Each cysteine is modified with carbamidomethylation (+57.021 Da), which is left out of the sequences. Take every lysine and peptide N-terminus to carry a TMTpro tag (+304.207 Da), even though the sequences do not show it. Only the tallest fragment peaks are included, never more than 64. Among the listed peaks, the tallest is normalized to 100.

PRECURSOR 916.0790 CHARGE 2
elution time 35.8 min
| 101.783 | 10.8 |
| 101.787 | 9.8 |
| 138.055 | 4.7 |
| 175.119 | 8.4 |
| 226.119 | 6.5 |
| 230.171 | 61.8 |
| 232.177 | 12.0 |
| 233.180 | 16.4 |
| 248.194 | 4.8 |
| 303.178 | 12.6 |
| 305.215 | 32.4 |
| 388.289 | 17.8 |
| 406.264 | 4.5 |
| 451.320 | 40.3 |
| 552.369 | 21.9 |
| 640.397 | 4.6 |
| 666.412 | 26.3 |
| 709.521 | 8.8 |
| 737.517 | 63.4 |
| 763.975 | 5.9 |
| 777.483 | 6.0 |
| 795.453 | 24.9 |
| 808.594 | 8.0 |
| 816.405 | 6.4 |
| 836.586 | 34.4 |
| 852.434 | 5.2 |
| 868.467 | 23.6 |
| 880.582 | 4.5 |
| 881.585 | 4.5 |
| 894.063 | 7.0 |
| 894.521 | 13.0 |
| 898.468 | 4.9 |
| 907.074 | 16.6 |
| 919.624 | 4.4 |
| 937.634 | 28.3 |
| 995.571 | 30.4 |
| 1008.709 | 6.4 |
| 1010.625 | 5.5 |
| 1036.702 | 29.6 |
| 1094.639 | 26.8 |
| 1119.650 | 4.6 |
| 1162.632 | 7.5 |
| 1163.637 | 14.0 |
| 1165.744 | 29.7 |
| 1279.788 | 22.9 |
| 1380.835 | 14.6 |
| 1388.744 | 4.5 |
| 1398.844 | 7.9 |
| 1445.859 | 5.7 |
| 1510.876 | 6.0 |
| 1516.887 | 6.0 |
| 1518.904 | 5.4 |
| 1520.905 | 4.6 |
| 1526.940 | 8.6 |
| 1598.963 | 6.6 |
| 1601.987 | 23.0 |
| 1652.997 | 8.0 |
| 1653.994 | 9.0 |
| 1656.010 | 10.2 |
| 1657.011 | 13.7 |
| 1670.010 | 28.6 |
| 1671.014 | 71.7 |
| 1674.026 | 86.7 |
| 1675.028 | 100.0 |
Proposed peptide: KVTVENTK
Confidence in the match: high
Calculated monoisotopic mass: 1830.1396 Da
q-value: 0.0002
Precursor neutral mass: 1830.143 Da
Peak annotations:
* 305.215 = whole tag
* 451.320 = y1
* 552.369 = y2
* 640.397 = b6^2
* 666.412 = y3
* 709.521 = a1
* 737.517 = b1
* 795.453 = y4
* 808.594 = a2
* 836.586 = b2
* 894.521 = y5
* 907.074 = parent-H2O^2
* 919.624 = b3-H2O
* 937.634 = b3
* 995.571 = y6
* 1008.709 = a4
* 1036.702 = b4
* 1094.639 = y7
* 1165.744 = b5
* 1279.788 = b6
* 1380.835 = b7

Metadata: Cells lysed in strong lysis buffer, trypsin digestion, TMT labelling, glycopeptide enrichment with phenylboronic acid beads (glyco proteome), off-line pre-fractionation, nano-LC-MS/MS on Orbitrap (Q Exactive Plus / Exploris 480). The sample: organism: Homo sapiens; influenza A virus; strain: A549; material: cells; fraction: F13. The protein sample was treated with trypsin for digestion. Fragmentation method: HCD.